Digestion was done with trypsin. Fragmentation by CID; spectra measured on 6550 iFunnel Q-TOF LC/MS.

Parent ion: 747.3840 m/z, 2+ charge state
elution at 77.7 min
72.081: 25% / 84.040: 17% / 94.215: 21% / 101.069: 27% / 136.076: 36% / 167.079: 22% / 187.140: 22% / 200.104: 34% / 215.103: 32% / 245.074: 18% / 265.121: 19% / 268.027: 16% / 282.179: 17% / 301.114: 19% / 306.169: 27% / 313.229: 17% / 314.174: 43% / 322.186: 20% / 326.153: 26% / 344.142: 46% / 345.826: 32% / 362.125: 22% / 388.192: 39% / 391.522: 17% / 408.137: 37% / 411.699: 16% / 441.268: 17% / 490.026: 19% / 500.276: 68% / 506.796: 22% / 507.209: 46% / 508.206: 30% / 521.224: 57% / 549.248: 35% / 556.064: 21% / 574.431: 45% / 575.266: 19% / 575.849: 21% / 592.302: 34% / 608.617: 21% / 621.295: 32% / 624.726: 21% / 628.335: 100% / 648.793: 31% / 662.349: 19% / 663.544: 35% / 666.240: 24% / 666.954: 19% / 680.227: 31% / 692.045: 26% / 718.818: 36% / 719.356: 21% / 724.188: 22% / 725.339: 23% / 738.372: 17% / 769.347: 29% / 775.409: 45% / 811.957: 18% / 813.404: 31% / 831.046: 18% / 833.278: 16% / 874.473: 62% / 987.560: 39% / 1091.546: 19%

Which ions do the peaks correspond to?
72.081 is imm. V, 136.076 is imm. Y, 215.103 is b2, 344.142 is b3, 408.137 is internal-DEY, 500.276 is y4, 507.209 is b4, 521.224 is internal-DEYI, 628.335 is y5, 719.356 is b6, 738.372 is precursor-H2O++, 775.409 is y6, 874.473 is y7, 987.560 is y8, 1091.546 is b9

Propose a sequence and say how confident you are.
VDEYIVFQPLDR - firm, 99%

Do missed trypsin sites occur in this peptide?
No missed cleavages.

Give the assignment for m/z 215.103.
The peak at m/z 215.103 comes from b2, that is, the first 2 residues (VD), charge 1+.